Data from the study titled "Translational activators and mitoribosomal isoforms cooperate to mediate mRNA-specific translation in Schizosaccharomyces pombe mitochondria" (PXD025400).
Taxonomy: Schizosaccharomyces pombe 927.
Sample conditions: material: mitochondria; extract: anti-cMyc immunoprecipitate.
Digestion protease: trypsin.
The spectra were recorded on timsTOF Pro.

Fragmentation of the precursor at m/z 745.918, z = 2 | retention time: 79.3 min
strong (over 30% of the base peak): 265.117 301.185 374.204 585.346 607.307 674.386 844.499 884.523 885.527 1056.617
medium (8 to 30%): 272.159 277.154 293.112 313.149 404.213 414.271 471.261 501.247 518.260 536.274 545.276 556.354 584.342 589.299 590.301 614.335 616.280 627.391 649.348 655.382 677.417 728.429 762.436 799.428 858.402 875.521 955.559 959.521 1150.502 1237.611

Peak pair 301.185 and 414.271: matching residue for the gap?
The difference is 113.086, which corresponds to leucine or isoleucine (L/I), residue mass 113.084.

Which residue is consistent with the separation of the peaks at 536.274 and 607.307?
The spacing comes out at 71.033. That corresponds to alanine (A), residue mass 71.037.

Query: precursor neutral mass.
1489.821 Da, i.e. (m/z − 1.00728) × 2.

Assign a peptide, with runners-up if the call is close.
TGLYTAPLPYIPGK
Assignment confidence: 0.99

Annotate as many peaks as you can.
[(301.19, "y3"), (414.27, "y4"), (674.39, "y6"), (884.52, "y8"), (955.56, "y9"), (1056.62, "y10"), (272.16, "b3"), (536.27, "b5"), (607.31, "b6"), (518.26, "b5-H2O"), (589.30, "b6-H2O"), (799.43, "b8-H2O"), (374.20, "internal-LPY"), (471.26, "internal-PLPY"), (584.34, "internal-PLPYI")]

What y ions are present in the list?
y3, y4, y6, y8, y9 and y10.

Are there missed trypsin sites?
Zero.

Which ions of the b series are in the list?
b3, b5 and b6.

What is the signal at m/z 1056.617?
m/z: 1056.617 | Ion: y10 | Description: the last 10 residues (TAPLPYIPGK), charge 1+